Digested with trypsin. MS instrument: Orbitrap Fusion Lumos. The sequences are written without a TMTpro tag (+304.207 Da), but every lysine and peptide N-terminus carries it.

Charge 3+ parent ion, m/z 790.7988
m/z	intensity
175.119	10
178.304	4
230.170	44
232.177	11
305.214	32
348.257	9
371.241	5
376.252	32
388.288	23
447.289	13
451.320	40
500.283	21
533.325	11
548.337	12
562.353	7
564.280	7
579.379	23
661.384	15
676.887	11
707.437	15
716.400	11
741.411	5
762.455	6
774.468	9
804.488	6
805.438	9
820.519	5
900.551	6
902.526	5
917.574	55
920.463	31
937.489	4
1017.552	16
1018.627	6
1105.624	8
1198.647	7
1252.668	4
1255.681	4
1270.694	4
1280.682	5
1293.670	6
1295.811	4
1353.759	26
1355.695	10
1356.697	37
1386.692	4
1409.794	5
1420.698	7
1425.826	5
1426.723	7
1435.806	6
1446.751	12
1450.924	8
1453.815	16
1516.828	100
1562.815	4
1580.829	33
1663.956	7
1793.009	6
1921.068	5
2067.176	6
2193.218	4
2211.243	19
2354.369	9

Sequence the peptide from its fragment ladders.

At charge 3+, a precursor m/z of 790.7988 gives a neutral mass of 2369.375 Da.

Here is the y series, read from the C-terminus and starting from water plus a proton (19.018):
y1 451.320: +432.302 = K(+304.21)
y2 579.379: +128.059 = Q
y3 707.437: +128.058 = Q
y4 820.519: +113.082 = L/I
y5 917.574: +97.055 = P
y6 1018.627: +101.053 = T
y7 1450.924: +432.297 = K(+304.21)
Interval from the last y ion to the full peptide (MH+): 919.46 = unidentified residues

From a start of one proton (1.007), the b ions read from the N-terminal end:
b1 376.252: +375.245 = A with the terminal +304.21
b2 447.289: +71.037 = A
b3 548.337: +101.048 = T
b5 805.438: +257.101 = maybe A + W, or E + Q; order not shown
b6 920.463: +115.025 = D
b8 1453.815: +533.352 = maybe K(+304.21) + T; order not shown
b10 1663.956: +210.141 = maybe L/I + P; order not shown
MH+ less water exceeds the last b ion by 688.42, corresponding to unidentified residues

Partial sequence: AAT{257.101}DKTPLQQK. Each L may be isoleucine.

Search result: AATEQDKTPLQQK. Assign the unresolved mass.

Gap 257.101 -> EQ (257.101)
The peptide's calculated mass is 2369.374 Da.

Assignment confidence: 99%
Peak annotations: y5+ 917.574; y1+ 451.320; intact tag 305.214; b1+ 376.252; b6+ 920.463; y2+ 579.379; b8+ 1453.815; y3+ 707.437; b2+ 447.289; b3+ 548.337; b7++ 676.887; y8-H2O++ 774.468; a1+ 348.257; b5+ 805.438; y7+ 1450.924; b10+ 1663.956; y2-NH3+ 562.353; y6+ 1018.627; y5-NH3+ 900.551; b8-H2O+ 1435.806; y4+ 820.519; a8+ 1425.826